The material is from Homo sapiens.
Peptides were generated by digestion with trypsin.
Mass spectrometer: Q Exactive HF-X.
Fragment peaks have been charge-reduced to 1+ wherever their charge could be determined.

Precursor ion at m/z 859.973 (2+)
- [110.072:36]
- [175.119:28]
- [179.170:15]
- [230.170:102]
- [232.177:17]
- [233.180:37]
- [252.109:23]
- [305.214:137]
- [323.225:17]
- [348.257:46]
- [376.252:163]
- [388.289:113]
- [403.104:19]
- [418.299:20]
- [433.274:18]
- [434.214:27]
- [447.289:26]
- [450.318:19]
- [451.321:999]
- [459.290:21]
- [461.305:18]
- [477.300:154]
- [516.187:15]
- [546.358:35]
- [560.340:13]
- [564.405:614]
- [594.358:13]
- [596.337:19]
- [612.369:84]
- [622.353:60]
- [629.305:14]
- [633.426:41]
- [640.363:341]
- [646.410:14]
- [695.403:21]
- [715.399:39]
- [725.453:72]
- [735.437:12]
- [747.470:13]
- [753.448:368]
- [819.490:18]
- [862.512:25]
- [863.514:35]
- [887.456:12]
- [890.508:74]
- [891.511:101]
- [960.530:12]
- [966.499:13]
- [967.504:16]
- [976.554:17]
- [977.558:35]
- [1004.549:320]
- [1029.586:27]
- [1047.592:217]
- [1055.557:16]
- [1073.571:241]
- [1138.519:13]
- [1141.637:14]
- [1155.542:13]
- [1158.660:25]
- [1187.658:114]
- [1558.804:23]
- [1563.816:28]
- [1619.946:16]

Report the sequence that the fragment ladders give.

The precursor ion at m/z 859.973 carries charge 2+, so its neutral mass is 1717.931 Da.

The y ions, taken from the C-terminus, build up from water plus a proton (19.018):
y1 451.321: +432.303 = K(+304.21)
y2 564.405: +113.084 = L/I
y3 715.399: +150.994 = C(+47.98)
y5 966.499: +251.100 = tentatively H + N, order unknown
What remains between the final y ion and the whole peptide (MH+)? 752.44 = residues left unassigned

With a proton (1.007) as the starting point, the b ladder from the N-terminus reads:
b1 376.252: +375.245 = A with the terminal +304.21
b2 477.300: +101.048 = T
b3 640.363: +163.063 = Y
b4 753.448: +113.085 = L/I
b5 890.508: +137.060 = H
b6 1004.549: +114.041 = N
b7 1155.542: +150.993 = C(+47.98)
What remains between the final b ion and the whole peptide (MH+, less water)? 545.39 = tentatively K(+304.21) + L/I, order unknown

Sequence matched: (tmtpro)-ATYIHNC(triox)LK(tmtpro) (theoretical mass 1717.932 Da). The masses do not tell L from I, so that choice is not read from the ladders.

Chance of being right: 90%
Fragment assignments: 110.072 [Imm-H]; 252.109 [int HN]; 305.214 [cleaved tag]; 348.257 [a1]; 376.252 [b1]; 403.104 [int HNC(triox)]; 451.321 [y1]; 459.290 [b2-H2O]; 477.300 [b2]; 516.187 [int IHNC(triox)]; 564.405 [y2]; 612.369 [a3]; 622.353 [b3-H2O]; 640.363 [b3]; 715.399 [y3]; 725.453 [a4]; 735.437 [b4-H2O]; 753.448 [b4]; 862.512 [a5]; 890.508 [b5]; 966.499 [y5]; 976.554 [a6]; 1004.549 [b6]; 1138.519 [b7-NH3]; 1155.542 [b7]